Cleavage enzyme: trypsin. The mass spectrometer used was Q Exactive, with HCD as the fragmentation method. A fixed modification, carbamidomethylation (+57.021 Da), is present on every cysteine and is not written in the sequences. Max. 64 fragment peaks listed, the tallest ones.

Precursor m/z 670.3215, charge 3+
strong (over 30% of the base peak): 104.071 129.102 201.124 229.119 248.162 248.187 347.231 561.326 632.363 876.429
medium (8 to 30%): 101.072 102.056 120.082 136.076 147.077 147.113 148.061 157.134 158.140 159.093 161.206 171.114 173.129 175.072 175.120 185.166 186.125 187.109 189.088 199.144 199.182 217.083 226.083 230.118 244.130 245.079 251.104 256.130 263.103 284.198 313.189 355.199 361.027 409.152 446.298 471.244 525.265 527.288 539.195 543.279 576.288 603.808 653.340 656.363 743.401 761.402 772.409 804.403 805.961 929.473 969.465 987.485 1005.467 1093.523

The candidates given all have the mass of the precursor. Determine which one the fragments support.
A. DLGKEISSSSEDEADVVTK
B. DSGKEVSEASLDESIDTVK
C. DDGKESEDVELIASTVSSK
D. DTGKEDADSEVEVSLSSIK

A.

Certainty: high
Interpreted peaks:
mz,ion
147.113,y1
248.162,y2
347.231,y3
446.298,y4
561.326,y5
632.363,y6
761.402,y7
876.429,y8
1005.467,y9
229.119,b2
543.279,b5
656.363,b6
743.401,b7
129.102,y1-H2O
525.265,b5-H2O
201.124,a2
102.056,Imm-E